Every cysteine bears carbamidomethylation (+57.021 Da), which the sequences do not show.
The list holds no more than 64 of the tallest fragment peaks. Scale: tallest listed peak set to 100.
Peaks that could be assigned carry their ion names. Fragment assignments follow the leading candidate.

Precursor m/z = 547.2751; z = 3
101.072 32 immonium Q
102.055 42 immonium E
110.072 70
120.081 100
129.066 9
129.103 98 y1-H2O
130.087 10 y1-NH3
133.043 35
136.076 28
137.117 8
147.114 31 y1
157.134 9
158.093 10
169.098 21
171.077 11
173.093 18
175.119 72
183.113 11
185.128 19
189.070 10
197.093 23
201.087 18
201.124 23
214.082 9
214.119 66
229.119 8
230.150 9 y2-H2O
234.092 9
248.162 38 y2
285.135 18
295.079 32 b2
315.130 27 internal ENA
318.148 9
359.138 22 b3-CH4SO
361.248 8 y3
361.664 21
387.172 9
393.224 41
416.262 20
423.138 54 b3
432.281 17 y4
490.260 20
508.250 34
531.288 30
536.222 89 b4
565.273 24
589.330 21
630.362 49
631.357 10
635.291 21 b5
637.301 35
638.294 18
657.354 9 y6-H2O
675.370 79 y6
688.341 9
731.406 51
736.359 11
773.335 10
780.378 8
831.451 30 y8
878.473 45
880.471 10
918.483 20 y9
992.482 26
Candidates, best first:
* M(ox)M(ox)QLVSSGVENALTK (confidence 99%)
Theoretical neutral mass: 1638.7957 Da | Bond coverage: 11 of 14 | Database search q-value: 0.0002 | Source protein: Perilipin-2 (PLIN2, Q99541) | Measured neutral mass: 1638.803 Da | Residues whose order the peaks leave open: G8-V9, E10-N11

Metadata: The study looks for host proteins near annexin A3 (ANXA3) in hepatitis C virus-infected hepatoma cells, using BioID2 proximity labeling with SILAC quantification. ANXA3-BioID2 or BioID2-only cells, HCV-infected or uninfected, were biotin-labeled. The protease used was trypsin. Measured on Q Exactive (HCD).